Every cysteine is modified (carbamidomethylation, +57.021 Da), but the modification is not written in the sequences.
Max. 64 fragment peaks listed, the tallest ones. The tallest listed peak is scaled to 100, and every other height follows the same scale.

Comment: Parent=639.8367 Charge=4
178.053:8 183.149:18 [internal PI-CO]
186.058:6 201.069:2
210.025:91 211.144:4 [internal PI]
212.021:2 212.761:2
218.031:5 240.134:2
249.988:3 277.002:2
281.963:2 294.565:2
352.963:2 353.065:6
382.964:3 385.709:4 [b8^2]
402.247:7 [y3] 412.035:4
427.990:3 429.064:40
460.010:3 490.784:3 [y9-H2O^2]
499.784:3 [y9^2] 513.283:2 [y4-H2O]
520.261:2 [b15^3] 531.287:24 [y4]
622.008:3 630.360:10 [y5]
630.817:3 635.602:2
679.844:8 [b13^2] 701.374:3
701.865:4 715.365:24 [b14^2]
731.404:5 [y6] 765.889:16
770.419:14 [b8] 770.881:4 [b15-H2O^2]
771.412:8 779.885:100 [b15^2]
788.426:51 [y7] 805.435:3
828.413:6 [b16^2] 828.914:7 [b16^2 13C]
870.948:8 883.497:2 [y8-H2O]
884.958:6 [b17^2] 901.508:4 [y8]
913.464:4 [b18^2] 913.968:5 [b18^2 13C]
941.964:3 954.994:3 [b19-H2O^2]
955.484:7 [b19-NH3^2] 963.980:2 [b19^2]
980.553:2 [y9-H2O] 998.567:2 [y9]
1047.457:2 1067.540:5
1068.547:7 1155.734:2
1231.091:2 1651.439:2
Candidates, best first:
1. LLRGGGSEMDRSVAEPIGTVEQVR	90%
Chemical formula: C106H182N34O37S
Precursor mass error: +2.0 ppm
Explained intensity: 56%
Backbone bonds with an ion: 10 of 23
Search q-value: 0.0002
Observed mass: 2555.318 Da
Residues the ladder does not order: L1-E8, M9-V13, Q22-R24

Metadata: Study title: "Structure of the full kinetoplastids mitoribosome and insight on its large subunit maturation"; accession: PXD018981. Species in the dataset: Leishmania tarentolae and Trypanosoma cruzi cruzi. The peptides result from digestion with trypsin. Instrument of acquisition: Q Exactive.